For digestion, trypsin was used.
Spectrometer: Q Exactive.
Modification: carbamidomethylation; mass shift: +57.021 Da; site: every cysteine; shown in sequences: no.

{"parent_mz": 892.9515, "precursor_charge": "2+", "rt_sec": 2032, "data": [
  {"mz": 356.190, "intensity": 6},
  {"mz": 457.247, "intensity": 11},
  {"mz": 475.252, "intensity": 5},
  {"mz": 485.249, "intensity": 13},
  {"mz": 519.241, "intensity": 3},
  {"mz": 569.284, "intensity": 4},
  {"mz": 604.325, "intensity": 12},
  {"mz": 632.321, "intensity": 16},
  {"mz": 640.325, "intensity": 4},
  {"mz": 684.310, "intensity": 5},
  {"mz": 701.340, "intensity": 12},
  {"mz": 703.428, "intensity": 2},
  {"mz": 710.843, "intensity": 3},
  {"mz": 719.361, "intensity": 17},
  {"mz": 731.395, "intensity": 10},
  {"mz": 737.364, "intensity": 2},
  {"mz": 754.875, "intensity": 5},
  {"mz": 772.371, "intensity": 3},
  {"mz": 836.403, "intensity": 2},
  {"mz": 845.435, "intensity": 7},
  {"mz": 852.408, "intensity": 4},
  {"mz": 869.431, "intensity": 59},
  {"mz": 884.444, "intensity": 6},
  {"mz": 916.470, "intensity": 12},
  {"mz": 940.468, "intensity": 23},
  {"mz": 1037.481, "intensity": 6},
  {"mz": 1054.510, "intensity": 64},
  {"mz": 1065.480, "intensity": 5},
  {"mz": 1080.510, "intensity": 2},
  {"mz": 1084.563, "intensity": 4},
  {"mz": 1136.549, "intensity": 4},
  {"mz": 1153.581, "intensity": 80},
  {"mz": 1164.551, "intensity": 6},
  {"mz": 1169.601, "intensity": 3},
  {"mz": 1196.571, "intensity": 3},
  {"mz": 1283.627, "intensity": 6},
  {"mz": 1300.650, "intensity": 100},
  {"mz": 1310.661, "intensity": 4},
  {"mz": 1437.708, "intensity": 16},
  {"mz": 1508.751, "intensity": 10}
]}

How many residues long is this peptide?
Number of residues: 15.

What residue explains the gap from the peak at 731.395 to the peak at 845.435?
Gap: 114.040 | Match: asparagine (N) | Residue mass: 114.043

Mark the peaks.
701.340	y5+
772.371	y6+ +A
869.431	y7+ +P
940.468	y8+ +A
1054.510	y9+ +N
1153.581	y10+ +V
1300.650	y11+ +F
1437.708	y12+ +H
719.361	y12++
1508.751	y13+ +A
754.875	y13++
836.403	y14++ +Y
485.249	b4+
632.321	b5+ +F
731.395	b6+ +V
845.435	b7+ +N
916.470	b8+ +A
1084.563	b10+ +PA
1310.661	b12+ +PE
684.310	y5-NH3+
852.408	y7-NH3+
1037.481	y9-NH3+
519.241	y9-NH3++
1136.549	y10-NH3+
1283.627	y11-NH3+
710.843	y12-NH3++
604.325	a5+
884.444	precursor-NH3++

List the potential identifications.
LYAHFVNAPAPEWNR - 0.99

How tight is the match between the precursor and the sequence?
Using the theoretical m/z of 892.9470, one obtains an error of +5.0 ppm.

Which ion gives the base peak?
Ion: y11+. m/z: 1300.650. Corresponds to the last 11 residues (FVNAPAPEWNR), charge 1+.